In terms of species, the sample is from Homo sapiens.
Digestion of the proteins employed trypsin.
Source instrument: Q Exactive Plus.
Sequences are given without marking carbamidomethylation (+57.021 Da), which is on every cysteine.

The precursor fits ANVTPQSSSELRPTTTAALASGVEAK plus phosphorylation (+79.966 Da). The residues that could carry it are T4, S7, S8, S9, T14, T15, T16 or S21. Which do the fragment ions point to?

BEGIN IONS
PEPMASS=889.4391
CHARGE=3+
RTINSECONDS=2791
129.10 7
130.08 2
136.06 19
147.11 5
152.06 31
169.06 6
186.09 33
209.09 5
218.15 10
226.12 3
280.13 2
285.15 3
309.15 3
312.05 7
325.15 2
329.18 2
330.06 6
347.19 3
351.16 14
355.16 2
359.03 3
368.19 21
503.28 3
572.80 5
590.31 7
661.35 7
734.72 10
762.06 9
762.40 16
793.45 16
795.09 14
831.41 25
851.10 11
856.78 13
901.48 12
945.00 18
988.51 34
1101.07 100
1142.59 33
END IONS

So it is T4: ANVT[Phospho]PQSSSELRPTTTAALASGVEAK. T4 fits y20++ at 988.51 and y22++ at 1101.07; the alternative, S7, fails to. ion(s): y19++ at 945.00, y20++ at 988.51 and y22++ at 1101.07 | fits: T4 | does not fit: S8. The ions y19++ at 945.00, y20++ at 988.51 and y22++ at 1101.07 fit T4 and not S9.

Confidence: confident
Identified fragments: 129.10 [y1-H2O], 130.08 [y1-NH3], 147.11 [y1], 169.06 [b2-NH3], 186.09 [b2], 218.15 [y2], 226.12 [internal-PQ], 285.15 [b3], 329.18 [y3-H2O], 347.19 [y3], 368.19 [b4-H3PO4], 503.28 [y5], 590.31 [y6], 661.35 [y7], 793.45 [y16++], 856.78 [parent-H3PO4+++], 901.48 [y18++], 945.00 [y19++], 988.51 [y20++], 1101.07 [y22++], 1142.59 [y23-H3PO4++]